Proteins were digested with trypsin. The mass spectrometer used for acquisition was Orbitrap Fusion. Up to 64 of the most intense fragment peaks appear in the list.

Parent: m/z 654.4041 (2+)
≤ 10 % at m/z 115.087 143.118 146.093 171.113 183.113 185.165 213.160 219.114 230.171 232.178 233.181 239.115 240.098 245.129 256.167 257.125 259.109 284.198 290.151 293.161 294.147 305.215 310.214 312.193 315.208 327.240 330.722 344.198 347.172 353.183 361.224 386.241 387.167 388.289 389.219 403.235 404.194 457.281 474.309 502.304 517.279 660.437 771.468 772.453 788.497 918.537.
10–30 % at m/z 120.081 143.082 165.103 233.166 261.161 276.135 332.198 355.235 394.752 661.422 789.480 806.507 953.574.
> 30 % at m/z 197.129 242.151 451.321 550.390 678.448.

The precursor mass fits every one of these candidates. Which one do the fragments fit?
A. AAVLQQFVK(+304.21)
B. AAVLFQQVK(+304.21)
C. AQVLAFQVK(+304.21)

The answer is AAVLFQQVK(+304.21), option B.

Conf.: very strong, 99%
Assigned peaks: 451.321 y1, 242.151 b3, 550.390 y2, 678.448 y3, 120.081 F immonium, 789.480 y4-NH3, 143.082 b2, 276.135 int(FQ), 661.422 y3-NH3, 355.235 b4, 233.166 int(LF-CO), 261.161 int(LF), 806.507 y4, 953.574 y5, 389.219 int(LFQ), 327.240 a4, 404.194 int(FQQ), 257.125 int(QQ), 305.215 intact tag, 213.160 int(VL), 185.165 int(VL-CO), 660.437 y3-H2O, 284.198 int(AVL), 788.497 y4-H2O, 115.087 a2, 171.113 int(AV), 143.118 int(AV-CO), 502.304 b5, 474.309 a5, 517.279 int(LFQQ)